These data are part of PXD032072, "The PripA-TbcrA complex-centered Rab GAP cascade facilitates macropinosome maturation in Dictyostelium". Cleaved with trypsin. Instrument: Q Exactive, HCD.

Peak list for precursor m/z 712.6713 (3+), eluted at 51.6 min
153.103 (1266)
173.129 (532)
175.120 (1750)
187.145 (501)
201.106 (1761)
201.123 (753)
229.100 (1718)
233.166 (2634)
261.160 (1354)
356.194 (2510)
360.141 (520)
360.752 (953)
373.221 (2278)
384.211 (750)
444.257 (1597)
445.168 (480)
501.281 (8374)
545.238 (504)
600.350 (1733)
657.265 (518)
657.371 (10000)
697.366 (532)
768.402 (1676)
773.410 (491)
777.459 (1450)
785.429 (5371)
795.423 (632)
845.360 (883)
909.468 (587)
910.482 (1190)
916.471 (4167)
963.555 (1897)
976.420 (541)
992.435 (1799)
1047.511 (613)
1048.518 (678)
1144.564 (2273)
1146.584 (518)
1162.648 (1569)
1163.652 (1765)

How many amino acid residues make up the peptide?
Its length is 21 residues.

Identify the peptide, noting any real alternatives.
#1 ITGGNDTEGFPMMQGVGAPTR (secure)

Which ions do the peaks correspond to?
175.120 y1 | 187.145 a2 | 201.106 internal-PM-CO | 229.100 internal-PM | 356.194 y3-NH3 | 360.141 internal-PMM | 373.221 y3 | 384.211 y8-H2O(2+) | 444.257 y4 | 501.281 y5 | 600.350 y6 | 657.371 y7 | 768.402 y8-NH3 | 785.429 y8 | 845.360 b9 | 916.471 y9 | 992.435 b10 | 1047.511 y10 | 1048.518 y10 isotope | 1144.564 y11

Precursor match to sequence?
The error is +6.8 ppm relative to the theoretical m/z of 712.6665.